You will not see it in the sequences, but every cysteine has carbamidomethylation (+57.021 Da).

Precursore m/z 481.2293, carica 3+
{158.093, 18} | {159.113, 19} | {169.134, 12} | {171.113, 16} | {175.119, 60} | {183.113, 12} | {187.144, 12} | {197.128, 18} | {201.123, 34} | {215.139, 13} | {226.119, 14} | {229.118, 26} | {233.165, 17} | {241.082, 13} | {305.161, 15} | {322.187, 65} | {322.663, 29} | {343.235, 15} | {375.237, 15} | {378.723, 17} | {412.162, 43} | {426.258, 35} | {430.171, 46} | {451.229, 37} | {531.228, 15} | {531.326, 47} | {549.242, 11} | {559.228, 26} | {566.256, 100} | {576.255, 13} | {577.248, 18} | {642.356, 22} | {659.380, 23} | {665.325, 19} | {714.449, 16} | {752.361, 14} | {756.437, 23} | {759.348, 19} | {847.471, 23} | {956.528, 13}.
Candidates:
1. EYHFISVDEFR: 99%
Modifications: none
Calculated mass: 1440.6674 Da
Backbone bonds with an ion: 7 of 10
Organism: Cupriavidus metallidurans
Residues whose order the peaks leave open: E1-H3, F4-I5
Interpreted peaks:
- 158.093: y1-NH3
- 175.119: y1
- 183.113: int. IS-H2O
- 201.123: int. IS
- 226.119: y3^2
- 305.161: y2-NH3
- 322.187: y2
- 412.162: b3-H2O
- 430.171: b3
- 451.229: y3
- 559.228: b4-H2O
- 566.256: y4
- 665.325: y5
- 752.361: y6
- 759.348: b6-H2O

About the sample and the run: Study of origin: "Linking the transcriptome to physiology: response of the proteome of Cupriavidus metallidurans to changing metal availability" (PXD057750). The sample analysed here came from Cupriavidus metallidurans CH34. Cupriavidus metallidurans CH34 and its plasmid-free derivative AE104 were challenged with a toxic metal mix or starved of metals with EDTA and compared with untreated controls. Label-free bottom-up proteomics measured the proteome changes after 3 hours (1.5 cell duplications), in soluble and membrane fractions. The proteins were cleaved with trypsin. The spectra come from Orbitrap Exploris 480, and fragmentation was by HCD.